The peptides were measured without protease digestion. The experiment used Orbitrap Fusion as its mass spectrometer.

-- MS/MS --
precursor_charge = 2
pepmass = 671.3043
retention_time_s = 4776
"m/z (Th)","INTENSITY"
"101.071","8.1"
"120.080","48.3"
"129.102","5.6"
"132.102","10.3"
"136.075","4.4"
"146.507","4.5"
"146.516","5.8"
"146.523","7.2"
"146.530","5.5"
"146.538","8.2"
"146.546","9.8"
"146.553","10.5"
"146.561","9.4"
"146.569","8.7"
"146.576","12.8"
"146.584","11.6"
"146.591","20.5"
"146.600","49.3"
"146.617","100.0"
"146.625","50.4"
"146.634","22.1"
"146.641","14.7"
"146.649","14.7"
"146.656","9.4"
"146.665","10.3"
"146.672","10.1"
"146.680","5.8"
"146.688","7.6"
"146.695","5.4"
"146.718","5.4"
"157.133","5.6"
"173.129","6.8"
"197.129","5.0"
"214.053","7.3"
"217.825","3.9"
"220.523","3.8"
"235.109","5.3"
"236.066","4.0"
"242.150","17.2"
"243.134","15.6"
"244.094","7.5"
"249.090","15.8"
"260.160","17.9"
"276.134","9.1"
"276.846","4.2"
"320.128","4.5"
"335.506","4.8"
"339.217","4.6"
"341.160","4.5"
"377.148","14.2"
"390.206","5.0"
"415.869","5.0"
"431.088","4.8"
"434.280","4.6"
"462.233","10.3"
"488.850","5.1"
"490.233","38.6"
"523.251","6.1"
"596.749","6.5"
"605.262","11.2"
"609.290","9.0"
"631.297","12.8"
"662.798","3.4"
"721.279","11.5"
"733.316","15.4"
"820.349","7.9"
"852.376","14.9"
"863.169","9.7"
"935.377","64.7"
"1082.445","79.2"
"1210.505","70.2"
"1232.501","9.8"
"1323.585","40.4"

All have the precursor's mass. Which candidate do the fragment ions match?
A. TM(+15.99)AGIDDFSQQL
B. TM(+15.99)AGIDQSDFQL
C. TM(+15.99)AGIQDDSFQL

Option B.

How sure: firm
Identified fragments: 1082.45 is b10 | 1210.51 is b11 | 935.38 is b9 | 120.08 is imm F | 490.23 is b5 | 260.16 is y2 | 242.15 is y2-H2O | 249.09 is b2 | 243.13 is y2-NH3 | 733.32 is b7 | 852.38 is y7 | 377.15 is b4 | 605.26 is b6 | 132.10 is y1 | 276.13 is internal FQ | 609.29 is y5 | 101.07 is imm Q | 820.35 is b8 | 244.09 is internal DQ | 390.21 is y3-NH3 | 320.13 is b3 | 662.80 is p-NH3++